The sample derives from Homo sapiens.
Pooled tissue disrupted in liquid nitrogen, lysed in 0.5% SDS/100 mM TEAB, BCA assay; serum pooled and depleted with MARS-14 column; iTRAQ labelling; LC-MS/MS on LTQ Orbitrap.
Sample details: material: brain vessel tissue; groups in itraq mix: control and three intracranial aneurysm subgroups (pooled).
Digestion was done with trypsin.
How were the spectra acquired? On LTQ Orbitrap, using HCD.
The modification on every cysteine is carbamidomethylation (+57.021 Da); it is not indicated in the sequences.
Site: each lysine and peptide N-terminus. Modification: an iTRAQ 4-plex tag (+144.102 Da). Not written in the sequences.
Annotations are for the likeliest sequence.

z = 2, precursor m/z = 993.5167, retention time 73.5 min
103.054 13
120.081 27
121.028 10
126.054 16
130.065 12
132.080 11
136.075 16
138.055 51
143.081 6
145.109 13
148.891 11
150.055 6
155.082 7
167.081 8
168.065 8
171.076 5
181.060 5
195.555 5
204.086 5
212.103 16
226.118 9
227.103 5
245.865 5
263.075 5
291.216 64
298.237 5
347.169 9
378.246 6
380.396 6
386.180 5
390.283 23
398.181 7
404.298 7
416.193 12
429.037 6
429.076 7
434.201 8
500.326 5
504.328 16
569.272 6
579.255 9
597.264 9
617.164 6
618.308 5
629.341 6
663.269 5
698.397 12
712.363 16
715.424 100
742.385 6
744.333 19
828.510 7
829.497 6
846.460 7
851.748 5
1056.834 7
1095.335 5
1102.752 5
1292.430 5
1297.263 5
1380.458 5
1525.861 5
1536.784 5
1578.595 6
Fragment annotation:
715.424 → y5
291.216 → y1
120.081 → immonium F
390.283 → y2
744.333 → b5
212.103 → internal PN
504.328 → y3
136.075 → immonium Y
145.109 → cleaved tag
416.193 → b3-H2O
698.397 → y5-NH3
347.169 → b2
579.255 → b4-H2O
597.264 → b4
434.201 → b3
828.510 → y6
569.272 → a4
Call: N[Deamidated]SSYFVEWIPNNVK
Reliability: 95%
Modifications: deamidation on N1
Elemental formula: C87[13C]6H136N20[15N]2O26
Calculated monoisotopic mass: 1985.0138 Da
Error: +2.5 ppm
Intensity explained: 50%
Bonds covered: 9 of 13
Precursor neutral mass: 1985.019 Da